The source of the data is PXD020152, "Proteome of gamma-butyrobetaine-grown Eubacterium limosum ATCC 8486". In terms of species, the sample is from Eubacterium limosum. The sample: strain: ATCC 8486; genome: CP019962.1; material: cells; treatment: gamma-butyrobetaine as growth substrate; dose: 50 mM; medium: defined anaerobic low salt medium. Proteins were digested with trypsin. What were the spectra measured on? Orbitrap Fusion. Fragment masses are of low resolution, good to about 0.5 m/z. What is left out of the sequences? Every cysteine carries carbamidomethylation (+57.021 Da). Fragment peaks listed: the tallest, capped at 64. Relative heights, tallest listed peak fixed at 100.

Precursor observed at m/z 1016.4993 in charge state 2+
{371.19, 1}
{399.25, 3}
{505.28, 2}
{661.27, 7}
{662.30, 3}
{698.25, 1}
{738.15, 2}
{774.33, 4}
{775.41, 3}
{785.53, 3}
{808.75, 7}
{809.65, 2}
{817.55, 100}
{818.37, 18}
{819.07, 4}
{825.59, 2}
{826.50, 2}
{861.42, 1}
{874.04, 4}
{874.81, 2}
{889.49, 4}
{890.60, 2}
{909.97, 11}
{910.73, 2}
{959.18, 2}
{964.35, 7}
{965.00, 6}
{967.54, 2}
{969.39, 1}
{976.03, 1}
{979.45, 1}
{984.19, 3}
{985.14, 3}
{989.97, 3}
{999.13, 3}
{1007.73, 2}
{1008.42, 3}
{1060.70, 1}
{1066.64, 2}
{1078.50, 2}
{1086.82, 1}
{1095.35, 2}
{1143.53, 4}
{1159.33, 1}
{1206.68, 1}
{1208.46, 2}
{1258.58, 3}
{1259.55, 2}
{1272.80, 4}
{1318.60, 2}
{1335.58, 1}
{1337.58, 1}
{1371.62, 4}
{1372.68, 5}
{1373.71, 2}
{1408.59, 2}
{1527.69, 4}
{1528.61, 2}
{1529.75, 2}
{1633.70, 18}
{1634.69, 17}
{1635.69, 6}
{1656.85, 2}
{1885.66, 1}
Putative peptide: VDAIPSDQM[+15.9949]GLDIGVETQK
Conf.: confident, 99%
PTMs: oxidation on M9
Elemental formula: C85H142N22O33S
Precursor mass error: +0.5 ppm
Share of listed intensity explained: 58%
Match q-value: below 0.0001
Organism: Eubacterium limosum
Residues the ladder does not order: V1-A3, P5-Q8, M9-L11, G14-V15, T17-K19
Assignments:
505.28: y4
661.27: y6
774.33: y7
889.49: y8
1633.70: y15
817.55: y15++
874.04: y16++
399.25: b4
826.50: b8
1143.53: b11
1258.58: b12
1371.62: b13
1527.69: b15
1656.85: b16
662.30: y6 iso1
775.41: y7 iso1
890.60: y8 iso1
1259.55: b12 iso1
1528.61: b15 iso1
1634.69: y15 iso1